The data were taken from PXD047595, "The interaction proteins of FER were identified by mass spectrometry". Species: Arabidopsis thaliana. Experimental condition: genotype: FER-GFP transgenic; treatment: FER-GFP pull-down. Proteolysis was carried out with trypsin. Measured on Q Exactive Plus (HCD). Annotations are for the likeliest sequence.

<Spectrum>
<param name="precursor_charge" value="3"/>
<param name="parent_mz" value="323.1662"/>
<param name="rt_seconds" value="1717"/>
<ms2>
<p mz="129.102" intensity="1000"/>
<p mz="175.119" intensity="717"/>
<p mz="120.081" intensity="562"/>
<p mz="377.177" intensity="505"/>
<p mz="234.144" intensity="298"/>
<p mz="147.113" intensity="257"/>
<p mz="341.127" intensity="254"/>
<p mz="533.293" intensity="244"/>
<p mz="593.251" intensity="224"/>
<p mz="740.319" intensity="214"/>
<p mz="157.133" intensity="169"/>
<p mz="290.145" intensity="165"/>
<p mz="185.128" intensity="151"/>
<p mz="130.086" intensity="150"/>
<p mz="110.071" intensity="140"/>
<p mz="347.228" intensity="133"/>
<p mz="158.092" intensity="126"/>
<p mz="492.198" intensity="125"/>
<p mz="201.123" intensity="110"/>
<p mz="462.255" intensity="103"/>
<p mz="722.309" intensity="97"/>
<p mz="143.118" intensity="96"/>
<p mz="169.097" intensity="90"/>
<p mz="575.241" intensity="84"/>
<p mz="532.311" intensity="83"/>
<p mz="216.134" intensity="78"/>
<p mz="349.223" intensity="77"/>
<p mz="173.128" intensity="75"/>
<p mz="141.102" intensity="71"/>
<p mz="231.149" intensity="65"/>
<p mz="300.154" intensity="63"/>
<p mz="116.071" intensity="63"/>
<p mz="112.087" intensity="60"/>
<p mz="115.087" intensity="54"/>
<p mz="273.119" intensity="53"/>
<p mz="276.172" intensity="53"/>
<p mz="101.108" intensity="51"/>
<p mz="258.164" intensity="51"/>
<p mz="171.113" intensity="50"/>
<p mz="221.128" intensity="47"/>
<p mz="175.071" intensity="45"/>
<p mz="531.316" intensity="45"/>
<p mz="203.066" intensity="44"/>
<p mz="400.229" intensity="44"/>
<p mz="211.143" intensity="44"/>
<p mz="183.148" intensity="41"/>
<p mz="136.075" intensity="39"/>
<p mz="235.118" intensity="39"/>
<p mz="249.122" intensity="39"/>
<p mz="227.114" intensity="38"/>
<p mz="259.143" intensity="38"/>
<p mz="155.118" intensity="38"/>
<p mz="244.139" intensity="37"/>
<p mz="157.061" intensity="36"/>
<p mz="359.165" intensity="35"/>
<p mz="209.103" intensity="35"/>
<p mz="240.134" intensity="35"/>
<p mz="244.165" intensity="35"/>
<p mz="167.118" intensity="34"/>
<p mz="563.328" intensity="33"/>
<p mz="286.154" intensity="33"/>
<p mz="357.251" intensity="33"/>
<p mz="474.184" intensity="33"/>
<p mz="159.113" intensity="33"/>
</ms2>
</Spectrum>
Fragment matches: {"175.119": "y1 +R", "290.145": "y2 +D", "377.177": "y3 +S", "593.251": "y5 +TD", "740.319": "y6 +F", "158.092": "y1-NH3", "273.119": "y2-NH3", "359.165": "y3-H2O", "575.241": "y5-H2O", "722.309": "y6-H2O", "211.143": "b2-NH3", "101.108": "K immonium", "112.087": "R-NH3 immonium", "120.081": "F immonium"}
Assignment: VKFTDSDR
Match confidence: 99%
Chemical formula: C41H66N12O15
Theoretical neutral mass: 966.4771 Da
Share of listed intensity explained: 37%
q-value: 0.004
Neutral mass: 966.477 Da
Order not shown by the fragments: V1-K2, T4-D5